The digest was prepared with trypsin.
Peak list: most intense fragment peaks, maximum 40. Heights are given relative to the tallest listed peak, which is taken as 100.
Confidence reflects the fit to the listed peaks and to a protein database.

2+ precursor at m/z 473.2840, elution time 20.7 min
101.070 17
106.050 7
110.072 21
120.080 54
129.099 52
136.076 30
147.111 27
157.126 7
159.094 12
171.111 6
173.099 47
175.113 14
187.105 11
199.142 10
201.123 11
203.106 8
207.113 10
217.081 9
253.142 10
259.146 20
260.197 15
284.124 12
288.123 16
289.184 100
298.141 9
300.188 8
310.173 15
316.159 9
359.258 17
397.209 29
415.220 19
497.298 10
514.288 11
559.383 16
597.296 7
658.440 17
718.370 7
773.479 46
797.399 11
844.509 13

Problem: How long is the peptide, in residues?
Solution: The peptide is 9 residues long.

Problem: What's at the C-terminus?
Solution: K, lysine.

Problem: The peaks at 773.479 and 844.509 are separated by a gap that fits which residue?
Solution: Observed 71.030, residue mass 71.037, matched to alanine (A).

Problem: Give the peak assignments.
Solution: 147.11 = y1 +K, 260.20 = y2 +L, 359.26 = y3 +V, 559.38 = y5 +TV, 658.44 = y6 +V, 773.48 = y7 +D, 844.51 = y8 +A, 288.12 = b3 +TAD, 415.22 = internal DVTV

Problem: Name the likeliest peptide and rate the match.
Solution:
1) TADVTVVLK [firm]

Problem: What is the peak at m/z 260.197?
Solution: m/z 260.197 is due to y2, that is, the last 2 residues (LK), charge 1+.

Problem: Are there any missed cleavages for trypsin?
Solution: Zero.

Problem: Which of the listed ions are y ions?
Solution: y1, y2, y3, y5, y6, y7 and y8.